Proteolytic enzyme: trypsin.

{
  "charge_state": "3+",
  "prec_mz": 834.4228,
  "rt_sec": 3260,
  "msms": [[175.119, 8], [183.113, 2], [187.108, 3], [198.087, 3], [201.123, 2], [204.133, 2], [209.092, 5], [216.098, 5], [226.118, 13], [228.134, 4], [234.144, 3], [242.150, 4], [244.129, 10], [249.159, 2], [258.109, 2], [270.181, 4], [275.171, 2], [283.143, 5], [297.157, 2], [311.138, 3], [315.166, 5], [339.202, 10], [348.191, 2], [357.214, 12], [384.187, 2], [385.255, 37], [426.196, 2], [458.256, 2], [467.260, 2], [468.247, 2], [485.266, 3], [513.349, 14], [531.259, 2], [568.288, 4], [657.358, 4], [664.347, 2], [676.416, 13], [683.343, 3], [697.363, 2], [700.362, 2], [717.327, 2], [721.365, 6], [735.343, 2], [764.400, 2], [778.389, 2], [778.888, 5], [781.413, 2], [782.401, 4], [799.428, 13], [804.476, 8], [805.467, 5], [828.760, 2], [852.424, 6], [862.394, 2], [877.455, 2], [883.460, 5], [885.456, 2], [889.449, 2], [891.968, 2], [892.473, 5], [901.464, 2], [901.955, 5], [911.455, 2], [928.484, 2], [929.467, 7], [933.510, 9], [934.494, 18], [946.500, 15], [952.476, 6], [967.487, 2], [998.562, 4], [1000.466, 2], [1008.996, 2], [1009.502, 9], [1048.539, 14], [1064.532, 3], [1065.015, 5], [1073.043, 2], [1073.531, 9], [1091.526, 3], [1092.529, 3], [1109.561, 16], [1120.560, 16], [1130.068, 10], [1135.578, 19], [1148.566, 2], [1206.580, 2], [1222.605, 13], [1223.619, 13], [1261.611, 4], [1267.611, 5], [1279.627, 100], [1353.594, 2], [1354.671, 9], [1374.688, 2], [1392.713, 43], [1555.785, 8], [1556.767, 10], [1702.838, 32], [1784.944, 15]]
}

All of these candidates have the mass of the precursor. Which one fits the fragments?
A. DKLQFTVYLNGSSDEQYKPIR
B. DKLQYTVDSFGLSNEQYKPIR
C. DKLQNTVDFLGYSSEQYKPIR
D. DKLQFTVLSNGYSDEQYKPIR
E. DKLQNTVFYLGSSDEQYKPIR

Choose E, DKLQNTVFYLGSSDEQYKPIR.

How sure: 0.90
Assignments: 175.119 [y1+ +R], 385.255 [y3+ +PI], 513.349 [y4+ +K], 676.416 [y5+ +Y], 804.476 [y6+ +Q], 933.510 [y7+ +E], 467.260 [y7++], 1048.539 [y8+ +D], 1135.578 [y9+ +S], 568.288 [y9++], 1222.605 [y10+ +S], 1279.627 [y11+ +G], 1392.713 [y12+ +L], 1555.785 [y13+ +Y], 778.389 [y13++], 1702.838 [y14+ +F], 901.464 [y15++ +V], 1008.996 [y17++ +NT], 1073.043 [y18++ +Q], 244.129 [b2+ +DK], 357.214 [b3+ +L], 485.266 [b4+ +Q], 700.362 [b6+ +NT], 799.428 [b7+ +V], 946.500 [b8+ +F], 1109.561 [b9+ +Y], 458.256 [y7-H2O++], 1261.611 [y11-H2O+], 1374.688 [y12-H2O+], 1064.532 [y18-NH3++], 1120.560 [y19-H2O++], 226.118 [b2-H2O+], 339.202 [b3-H2O+], 468.247 [b4-NH3+], 683.343 [b6-NH3+], 781.413 [b7-H2O+], 782.401 [b7-NH3+], 928.484 [b8-H2O+], 929.467 [b8-NH3+], 1092.529 [b9-NH3+], 828.760 [p-NH3+++], 183.113 [int TV-H2O], 198.087 [int NT-H2O], 201.123 [int TV], 216.098 [int NT], 242.150 [int LQ], 258.109 [int EQ], 283.143 [int FY-CO], 297.157 [int NTV-H2O], 311.138 [int FY], 315.166 [int NTV], 348.191 [int TVF]